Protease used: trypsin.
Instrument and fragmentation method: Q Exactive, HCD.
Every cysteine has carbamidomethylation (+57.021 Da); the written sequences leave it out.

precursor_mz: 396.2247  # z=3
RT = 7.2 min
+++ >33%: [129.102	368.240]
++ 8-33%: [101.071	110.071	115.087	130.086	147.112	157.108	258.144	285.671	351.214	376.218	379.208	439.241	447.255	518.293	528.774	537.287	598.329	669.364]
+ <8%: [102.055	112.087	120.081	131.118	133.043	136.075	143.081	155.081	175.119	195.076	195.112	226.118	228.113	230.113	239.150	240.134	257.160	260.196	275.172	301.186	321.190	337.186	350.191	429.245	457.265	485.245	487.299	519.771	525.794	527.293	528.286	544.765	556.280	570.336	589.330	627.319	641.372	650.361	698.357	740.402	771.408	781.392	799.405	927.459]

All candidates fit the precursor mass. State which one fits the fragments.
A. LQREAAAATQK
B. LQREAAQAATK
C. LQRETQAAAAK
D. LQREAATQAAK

Best fit: A
Totals of matched b and y ions: 11 for A, 7 for B, 3 for C and 7 for D.

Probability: 0.90
Peak labels: 101.071: immonium Q, 102.055: immonium E, 112.087: immonium R-NH3, 129.102: y1-H2O+, 130.086: y1-NH3+, 147.112: y1+, 257.160: y2-H2O+, 258.144: y2-NH3+, 275.172: y2+, 376.218: y3+, 429.245: y4-H2O+, 447.255: y4+, 485.245: int. QREA, 518.293: y5+, 527.293: b4+, 528.286: y10-H2O++, 528.774: y10-NH3++, 537.287: y10++, 570.336: a5+, 589.330: y6+, 598.329: b5+, 641.372: a6+, 669.364: b6+, 740.402: b7+